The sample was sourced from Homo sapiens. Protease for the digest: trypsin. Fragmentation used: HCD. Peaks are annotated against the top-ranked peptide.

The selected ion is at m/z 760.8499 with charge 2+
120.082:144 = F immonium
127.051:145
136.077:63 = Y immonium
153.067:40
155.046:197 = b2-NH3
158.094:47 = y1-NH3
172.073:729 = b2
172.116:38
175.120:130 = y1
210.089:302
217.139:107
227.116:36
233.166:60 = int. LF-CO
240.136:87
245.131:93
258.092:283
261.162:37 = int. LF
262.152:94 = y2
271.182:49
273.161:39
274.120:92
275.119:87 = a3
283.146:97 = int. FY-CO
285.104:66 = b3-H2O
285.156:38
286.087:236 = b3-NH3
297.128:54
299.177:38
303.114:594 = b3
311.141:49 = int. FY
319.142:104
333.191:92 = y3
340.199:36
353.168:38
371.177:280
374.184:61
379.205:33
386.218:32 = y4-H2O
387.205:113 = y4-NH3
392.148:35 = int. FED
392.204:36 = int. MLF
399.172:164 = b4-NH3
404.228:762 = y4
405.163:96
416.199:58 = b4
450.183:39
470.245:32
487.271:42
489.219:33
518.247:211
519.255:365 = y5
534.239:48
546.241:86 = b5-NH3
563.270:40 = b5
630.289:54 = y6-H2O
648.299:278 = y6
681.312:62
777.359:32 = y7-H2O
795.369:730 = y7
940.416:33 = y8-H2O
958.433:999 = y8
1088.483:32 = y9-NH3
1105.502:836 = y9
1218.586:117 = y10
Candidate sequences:
1. GNMLFYFEDAASR	near certain, 99%
Elemental formula: C68H97N17O21S; Backbone bonds with an ion: 11 of 12; Protein match: Sesquipedalian-1 (PHETA1, Q8N4B1); Species: Homo sapiens; Order not fixed by the main ion series: G1-N2